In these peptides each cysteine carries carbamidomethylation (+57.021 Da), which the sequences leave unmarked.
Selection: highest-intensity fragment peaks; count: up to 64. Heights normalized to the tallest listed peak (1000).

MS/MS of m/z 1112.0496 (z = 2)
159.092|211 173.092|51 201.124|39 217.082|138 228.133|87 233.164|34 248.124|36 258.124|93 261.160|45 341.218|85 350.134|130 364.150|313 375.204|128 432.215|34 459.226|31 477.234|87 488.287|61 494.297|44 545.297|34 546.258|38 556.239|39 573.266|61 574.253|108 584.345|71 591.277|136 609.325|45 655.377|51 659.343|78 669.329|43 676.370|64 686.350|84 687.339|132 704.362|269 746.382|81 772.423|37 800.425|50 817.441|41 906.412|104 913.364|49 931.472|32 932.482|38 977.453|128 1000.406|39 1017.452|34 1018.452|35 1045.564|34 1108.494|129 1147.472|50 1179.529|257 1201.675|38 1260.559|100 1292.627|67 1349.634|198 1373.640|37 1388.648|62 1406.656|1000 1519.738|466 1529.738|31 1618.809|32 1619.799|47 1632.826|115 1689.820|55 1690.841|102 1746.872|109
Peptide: SEFLNLIGGLAMACHDSFLK
Assignment confidence: secure, 99%
Mods: only the fixed ones; Theoretical neutral mass: 2222.0864 Da; Precursor mass error: -0.8 ppm; Backbone bonds with an ion: 14 of 19; Protein: Protein S100-A11 (S100A11, P31949); Residues: 78-97; Residues whose order the peaks leave open: S1-E2, G9-L10, S17-K20
Ions assigned:
y13+	1406.656
y14+	1519.738
b3+	364.150
b6+	704.362
y10+	1179.529
y12+	1349.634
b2+	217.082
b5+	591.277
b6-NH3+	687.339
internal DSF	350.134
y9+	1108.494
internal FLN	375.204
y8+	977.453
y15+	1632.826
y16+	1746.872
b5-NH3+	574.253
y7+	906.412
b4+	477.234
internal LN	228.133
internal LNL	341.218
b6-H2O+	686.350
y6+	746.382
a6+	676.370
y13-H2O+	1388.648
b5-H2O+	573.266
internal FLNL	488.287
b7-NH3+	800.425
internal FL	261.160
y5+	609.325
y4+	494.297
b7+	817.441
internal FL-CO	233.164
b4-H2O+	459.226

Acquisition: The biological source of the sample is Homo sapiens. Sample conditions: material: lung tissue; clinical group: lung adenocarcinoma tumor; method: nanoLC-MS/MS, Q Exactive Plus, data-dependent, label-free. Fragmentation used: HCD.